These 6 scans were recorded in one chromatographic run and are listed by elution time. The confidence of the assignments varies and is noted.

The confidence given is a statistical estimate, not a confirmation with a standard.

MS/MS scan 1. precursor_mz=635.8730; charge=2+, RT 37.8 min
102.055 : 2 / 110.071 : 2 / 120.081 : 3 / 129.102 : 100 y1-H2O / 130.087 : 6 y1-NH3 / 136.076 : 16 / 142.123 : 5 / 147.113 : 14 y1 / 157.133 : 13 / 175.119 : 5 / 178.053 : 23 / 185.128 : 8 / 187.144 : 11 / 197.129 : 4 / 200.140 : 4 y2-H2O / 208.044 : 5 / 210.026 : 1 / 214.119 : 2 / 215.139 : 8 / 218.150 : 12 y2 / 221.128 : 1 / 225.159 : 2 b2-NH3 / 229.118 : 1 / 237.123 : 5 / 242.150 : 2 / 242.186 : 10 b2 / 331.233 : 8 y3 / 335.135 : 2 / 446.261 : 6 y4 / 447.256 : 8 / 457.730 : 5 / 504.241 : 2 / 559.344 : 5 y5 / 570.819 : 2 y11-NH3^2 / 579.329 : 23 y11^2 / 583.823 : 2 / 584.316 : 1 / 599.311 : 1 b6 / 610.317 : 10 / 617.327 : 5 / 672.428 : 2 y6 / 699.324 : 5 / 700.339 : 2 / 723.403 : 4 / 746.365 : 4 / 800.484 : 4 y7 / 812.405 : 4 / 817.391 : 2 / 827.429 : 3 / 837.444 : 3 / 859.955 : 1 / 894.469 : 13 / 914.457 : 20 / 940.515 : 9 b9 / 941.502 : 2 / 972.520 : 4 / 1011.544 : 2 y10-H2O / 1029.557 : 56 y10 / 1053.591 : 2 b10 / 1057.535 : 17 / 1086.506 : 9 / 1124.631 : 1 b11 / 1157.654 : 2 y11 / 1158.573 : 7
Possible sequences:
- LKGGDQLLDIAK | 0.99
Mods: none; Organism: Amycolatopsis mediterranei
Probably co-isolated: ALGDPAELAEER/2 at m/z 635.82, with 175.12 -> y1, 185.13 -> b2, 242.15 -> b3, 504.24 -> y4, 617.33 -> y5, 746.37 -> y6, 914.46 -> y8, 1086.51 -> y10

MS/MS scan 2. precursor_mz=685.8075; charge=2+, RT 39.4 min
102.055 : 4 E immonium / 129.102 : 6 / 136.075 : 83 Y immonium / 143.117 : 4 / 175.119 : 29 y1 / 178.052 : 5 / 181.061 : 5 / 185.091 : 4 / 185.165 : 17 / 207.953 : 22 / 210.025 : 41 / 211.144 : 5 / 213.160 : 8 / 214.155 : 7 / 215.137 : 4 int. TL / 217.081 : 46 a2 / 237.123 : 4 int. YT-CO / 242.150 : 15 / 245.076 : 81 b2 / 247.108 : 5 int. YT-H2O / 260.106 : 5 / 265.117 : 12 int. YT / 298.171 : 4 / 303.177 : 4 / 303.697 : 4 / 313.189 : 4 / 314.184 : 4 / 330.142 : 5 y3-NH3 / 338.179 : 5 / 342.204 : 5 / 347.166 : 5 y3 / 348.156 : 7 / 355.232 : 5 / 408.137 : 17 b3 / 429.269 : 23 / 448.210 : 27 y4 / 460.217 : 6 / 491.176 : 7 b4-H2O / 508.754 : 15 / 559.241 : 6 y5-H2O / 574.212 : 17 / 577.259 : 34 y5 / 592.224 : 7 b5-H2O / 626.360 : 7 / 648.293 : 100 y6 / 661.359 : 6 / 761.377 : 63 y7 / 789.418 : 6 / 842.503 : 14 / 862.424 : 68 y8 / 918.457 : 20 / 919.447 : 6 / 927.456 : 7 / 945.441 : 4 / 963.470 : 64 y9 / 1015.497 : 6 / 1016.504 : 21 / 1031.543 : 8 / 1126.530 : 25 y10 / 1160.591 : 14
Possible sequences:
- DEYTTLAETGDR | 0.99
Mods: none; Organism: Amycolatopsis mediterranei

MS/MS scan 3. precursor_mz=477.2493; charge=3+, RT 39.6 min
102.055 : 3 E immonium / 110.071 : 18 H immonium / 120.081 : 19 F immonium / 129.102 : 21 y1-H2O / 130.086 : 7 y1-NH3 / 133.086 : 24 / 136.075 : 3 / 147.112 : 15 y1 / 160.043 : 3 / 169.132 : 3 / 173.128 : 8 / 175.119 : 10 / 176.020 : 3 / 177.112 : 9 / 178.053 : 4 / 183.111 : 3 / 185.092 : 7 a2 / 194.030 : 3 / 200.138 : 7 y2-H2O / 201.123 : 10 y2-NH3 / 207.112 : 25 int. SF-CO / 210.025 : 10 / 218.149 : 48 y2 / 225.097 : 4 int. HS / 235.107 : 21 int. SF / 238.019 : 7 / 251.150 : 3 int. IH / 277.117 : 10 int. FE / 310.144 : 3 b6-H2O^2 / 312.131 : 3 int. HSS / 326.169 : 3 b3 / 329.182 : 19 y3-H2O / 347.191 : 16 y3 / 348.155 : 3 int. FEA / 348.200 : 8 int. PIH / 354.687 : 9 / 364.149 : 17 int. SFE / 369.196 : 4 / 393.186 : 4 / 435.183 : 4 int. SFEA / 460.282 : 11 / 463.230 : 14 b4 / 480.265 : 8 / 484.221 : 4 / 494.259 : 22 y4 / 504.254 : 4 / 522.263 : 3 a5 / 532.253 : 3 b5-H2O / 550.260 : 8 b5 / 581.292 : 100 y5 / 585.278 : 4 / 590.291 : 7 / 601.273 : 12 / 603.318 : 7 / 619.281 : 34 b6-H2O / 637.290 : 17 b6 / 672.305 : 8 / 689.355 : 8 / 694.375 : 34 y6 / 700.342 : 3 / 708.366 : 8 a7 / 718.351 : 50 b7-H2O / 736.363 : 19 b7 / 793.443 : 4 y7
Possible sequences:
- DPIHSSVISFEAK | 0.99
Mods: none; Organism: Amycolatopsis mediterranei

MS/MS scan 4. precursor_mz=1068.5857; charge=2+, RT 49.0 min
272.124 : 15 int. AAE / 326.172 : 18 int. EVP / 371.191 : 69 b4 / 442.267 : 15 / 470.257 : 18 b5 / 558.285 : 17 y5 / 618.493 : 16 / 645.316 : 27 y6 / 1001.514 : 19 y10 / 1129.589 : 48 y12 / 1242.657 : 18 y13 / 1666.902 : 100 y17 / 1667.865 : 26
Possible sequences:
- VAAEVPDIVIGAGTVVSPDQAK | 0.90
Mods: none; Organism: Amycolatopsis mediterranei

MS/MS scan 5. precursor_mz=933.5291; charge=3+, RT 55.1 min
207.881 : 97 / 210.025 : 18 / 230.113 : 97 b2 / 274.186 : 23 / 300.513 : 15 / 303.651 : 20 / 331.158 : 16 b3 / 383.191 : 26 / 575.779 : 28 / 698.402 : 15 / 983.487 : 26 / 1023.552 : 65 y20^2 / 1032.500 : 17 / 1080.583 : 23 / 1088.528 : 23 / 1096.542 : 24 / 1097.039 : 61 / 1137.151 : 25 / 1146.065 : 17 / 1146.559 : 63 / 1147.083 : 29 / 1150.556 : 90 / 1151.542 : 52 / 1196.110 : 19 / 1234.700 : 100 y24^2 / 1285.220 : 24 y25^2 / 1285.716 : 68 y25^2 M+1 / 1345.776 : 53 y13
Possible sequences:
- TQTPVLITTTGPDKPGVSSVLFAVLTR | 0.60

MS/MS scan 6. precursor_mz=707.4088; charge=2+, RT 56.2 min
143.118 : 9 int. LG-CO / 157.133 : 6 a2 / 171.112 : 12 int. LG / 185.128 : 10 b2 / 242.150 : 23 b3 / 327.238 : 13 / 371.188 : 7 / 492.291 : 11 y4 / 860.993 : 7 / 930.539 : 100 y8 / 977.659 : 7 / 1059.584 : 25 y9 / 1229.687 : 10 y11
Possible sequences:
- ALGLEPILDFGLR | 0.90
Mods: none; Organism: Amycolatopsis mediterranei

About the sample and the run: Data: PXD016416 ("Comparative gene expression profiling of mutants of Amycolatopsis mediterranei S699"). Source organism: Amycolatopsis mediterranei S699. Recorded for this sample: material: cells. The proteins were cleaved with trypsin. Instrument: Q Exactive.